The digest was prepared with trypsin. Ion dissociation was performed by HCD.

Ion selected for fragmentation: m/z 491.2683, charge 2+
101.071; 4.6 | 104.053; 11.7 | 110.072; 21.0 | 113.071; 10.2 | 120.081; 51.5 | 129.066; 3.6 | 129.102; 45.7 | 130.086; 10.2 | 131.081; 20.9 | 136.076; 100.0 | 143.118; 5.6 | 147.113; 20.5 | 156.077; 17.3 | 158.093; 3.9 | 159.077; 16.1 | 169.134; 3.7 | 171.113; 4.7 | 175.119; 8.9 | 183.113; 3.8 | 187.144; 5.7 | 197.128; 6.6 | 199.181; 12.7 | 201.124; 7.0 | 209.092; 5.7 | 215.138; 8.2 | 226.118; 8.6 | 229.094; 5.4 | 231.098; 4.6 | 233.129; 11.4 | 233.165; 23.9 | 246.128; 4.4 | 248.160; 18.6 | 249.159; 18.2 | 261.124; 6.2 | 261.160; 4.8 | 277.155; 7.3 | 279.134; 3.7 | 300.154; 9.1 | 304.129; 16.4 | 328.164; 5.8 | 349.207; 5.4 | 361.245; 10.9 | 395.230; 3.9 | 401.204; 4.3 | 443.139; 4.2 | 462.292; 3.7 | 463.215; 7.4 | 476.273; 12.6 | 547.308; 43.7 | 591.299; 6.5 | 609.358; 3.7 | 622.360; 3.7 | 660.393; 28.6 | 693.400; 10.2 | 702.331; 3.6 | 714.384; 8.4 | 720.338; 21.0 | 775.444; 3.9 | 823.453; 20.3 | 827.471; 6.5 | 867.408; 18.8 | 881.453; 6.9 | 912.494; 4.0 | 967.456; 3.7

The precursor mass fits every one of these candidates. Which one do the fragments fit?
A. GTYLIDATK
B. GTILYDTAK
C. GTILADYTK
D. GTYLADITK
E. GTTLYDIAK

The answer is D. Matched fragment ions of the b and y series: 6 for A, 3 for B, 4 for C, 8 for D and 3 for E.

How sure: near certain, 99%
Explained peaks: 147.113 [y1 +K], 248.160 [y2 +T], 361.245 [y3 +I], 476.273 [y4 +D], 547.308 [y5 +A], 660.393 [y6 +L], 823.453 [y7 +Y], 159.077 [b2 +GT], 129.102 [y1-H2O], 130.086 [y1-NH3], 304.129 [b3-H2O], 131.081 [a2], 300.154 [int. LAD], 401.204 [int. ADIT], 136.076 [imm(Y)]